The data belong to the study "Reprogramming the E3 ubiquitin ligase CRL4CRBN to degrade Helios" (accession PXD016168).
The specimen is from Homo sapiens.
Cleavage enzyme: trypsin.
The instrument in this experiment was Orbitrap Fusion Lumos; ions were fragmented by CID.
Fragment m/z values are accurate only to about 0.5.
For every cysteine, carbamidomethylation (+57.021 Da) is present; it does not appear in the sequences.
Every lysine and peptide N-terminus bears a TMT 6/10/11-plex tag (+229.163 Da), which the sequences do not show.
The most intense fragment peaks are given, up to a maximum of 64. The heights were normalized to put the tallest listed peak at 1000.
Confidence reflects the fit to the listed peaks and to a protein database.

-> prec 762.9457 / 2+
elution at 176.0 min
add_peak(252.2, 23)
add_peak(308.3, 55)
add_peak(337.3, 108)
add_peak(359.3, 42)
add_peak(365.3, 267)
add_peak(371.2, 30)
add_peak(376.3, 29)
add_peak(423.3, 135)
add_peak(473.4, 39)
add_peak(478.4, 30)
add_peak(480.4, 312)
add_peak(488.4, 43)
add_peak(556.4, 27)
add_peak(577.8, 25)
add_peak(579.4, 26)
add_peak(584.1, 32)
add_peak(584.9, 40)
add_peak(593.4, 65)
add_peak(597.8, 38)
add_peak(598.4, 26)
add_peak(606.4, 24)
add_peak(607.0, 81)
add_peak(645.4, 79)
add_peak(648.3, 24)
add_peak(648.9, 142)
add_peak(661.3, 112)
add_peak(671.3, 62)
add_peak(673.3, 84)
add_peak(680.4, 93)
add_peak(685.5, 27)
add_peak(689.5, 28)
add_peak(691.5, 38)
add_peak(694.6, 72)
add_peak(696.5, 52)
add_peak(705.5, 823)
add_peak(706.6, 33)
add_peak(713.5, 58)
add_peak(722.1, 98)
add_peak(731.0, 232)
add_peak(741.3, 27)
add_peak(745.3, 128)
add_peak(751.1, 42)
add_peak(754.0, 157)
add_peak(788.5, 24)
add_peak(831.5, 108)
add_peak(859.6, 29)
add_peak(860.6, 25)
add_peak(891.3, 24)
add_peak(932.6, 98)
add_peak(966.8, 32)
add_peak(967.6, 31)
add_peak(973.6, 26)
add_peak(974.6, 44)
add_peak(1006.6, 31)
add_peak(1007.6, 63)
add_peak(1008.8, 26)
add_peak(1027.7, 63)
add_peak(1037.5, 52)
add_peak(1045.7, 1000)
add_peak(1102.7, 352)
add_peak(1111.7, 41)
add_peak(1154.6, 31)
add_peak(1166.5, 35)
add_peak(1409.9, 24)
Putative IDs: {"VTNSSITIGPPLP": "probable, 90%"}
Modifications: only the fixed ones; Protein: F-box only protein 44 (FBXO44, Q9H4M3); Residues: 243-255; Observed mass: 1523.877 Da
Identified fragments:
add_peak(252.2, 23) (?)
add_peak(308.3, 55) (y3-H2O)
add_peak(337.3, 108) (?)
add_peak(359.3, 42) (?)
add_peak(365.3, 267) (?)
add_peak(371.2, 30) (?)
add_peak(376.3, 29) (?)
add_peak(423.3, 135) (y4)
add_peak(473.4, 39) (?)
add_peak(478.4, 30) (?)
add_peak(480.4, 312) (y5)
add_peak(488.4, 43) (?)
add_peak(556.4, 27) (?)
add_peak(577.8, 25) (?)
add_peak(579.4, 26) (?)
add_peak(584.1, 32) (?)
add_peak(584.9, 40) (?)
add_peak(593.4, 65) (y6)
add_peak(597.8, 38) (?)
add_peak(598.4, 26) (?)
add_peak(606.4, 24) (?)
add_peak(607.0, 81) (?)
add_peak(645.4, 79) (?)
add_peak(648.3, 24) (?)
add_peak(648.9, 142) (?)
add_peak(661.3, 112) (?)
add_peak(671.3, 62) (?)
add_peak(673.3, 84) (?)
add_peak(680.4, 93) (?)
add_peak(685.5, 27) (?)
add_peak(689.5, 28) (?)
add_peak(691.5, 38) (?)
add_peak(694.6, 72) (y7)
add_peak(696.5, 52) (?)
add_peak(705.5, 823) (?)
add_peak(706.6, 33) (?)
add_peak(713.5, 58) (?)
add_peak(722.1, 98) (?)
add_peak(731.0, 232) (?)
add_peak(741.3, 27) (?)
add_peak(745.3, 128) (?)
add_peak(751.1, 42) (?)
add_peak(754.0, 157) (precursor-H2O 2+)
add_peak(788.5, 24) (?)
add_peak(831.5, 108) (b6)
add_peak(859.6, 29) (?)
add_peak(860.6, 25) (?)
add_peak(891.3, 24) (?)
add_peak(932.6, 98) (b7)
add_peak(966.8, 32) (?)
add_peak(967.6, 31) (?)
add_peak(973.6, 26) (?)
add_peak(974.6, 44) (?)
add_peak(1006.6, 31) (?)
add_peak(1007.6, 63) (?)
add_peak(1008.8, 26) (?)
add_peak(1027.7, 63) (b8-H2O)
add_peak(1037.5, 52) (?)
add_peak(1045.7, 1000) (b8)
add_peak(1102.7, 352) (b9)
add_peak(1111.7, 41) (?)
add_peak(1154.6, 31) (?)
add_peak(1166.5, 35) (?)
add_peak(1409.9, 24) (b12)